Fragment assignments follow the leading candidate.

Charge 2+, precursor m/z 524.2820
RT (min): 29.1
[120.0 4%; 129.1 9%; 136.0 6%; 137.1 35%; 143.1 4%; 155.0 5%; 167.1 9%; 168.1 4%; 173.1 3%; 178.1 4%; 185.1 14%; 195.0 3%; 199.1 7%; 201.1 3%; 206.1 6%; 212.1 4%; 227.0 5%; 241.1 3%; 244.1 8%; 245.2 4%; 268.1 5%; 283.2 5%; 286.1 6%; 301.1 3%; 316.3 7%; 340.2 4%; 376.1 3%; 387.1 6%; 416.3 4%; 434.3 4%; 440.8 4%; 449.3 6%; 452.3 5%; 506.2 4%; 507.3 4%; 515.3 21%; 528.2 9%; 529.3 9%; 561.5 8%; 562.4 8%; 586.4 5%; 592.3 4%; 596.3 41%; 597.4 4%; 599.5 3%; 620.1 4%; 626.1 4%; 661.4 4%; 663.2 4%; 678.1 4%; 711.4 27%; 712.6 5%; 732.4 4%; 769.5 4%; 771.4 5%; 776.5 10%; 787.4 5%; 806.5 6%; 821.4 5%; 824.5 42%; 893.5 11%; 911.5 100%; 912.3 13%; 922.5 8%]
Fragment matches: y(1)+ 185.1, y(2)+ 286.1, y(3)+ 449.3, y(4)+ 596.3, y(5)+ 711.4, y(6)+ 824.5, y(7)+ 911.5, b(4)+ 452.3, y(1)-H2O+ 167.1, y(6)-H2O+ 806.5, y(7)-H2O+ 893.5, b(4)-H2O+ 434.3, p-H2O++ 515.3, immonium F 120.0, immonium Y 136.0, y(4)+ 13C 597.4, y(5)+ 13C 712.6, y(7)+ 13C 912.3
Hits:
  K(+8.01)SLDFYTR(+10.01) (high, 99%)
Chemical formula: C35[13C]12H72N6[15N]6O14; Theoretical neutral mass: 1046.5516 Da; Error: -2.0 ppm; Intensity explained: 55%; Bond coverage: 7 of 7; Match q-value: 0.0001; Protein's organism: Homo sapiens

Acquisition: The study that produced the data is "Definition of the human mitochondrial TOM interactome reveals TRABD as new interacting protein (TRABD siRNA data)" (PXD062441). The sample was taken from Homo sapiens. Experimental condition: strain: HEK293 Flp-In T-REx; material: whole cell lysate; medium: SILAC DMEM high glucose with 10% dialyzed FBS; time: 72 h after siRNA transfection; silac mix: TRABD siRNA versus non-targeting siRNA. The proteins were cleaved with trypsin. Instrument used: Orbitrap Ascend. Fragmentation used: HCD. Fragments were measured at unit resolution, so match them within 0.5 m/z.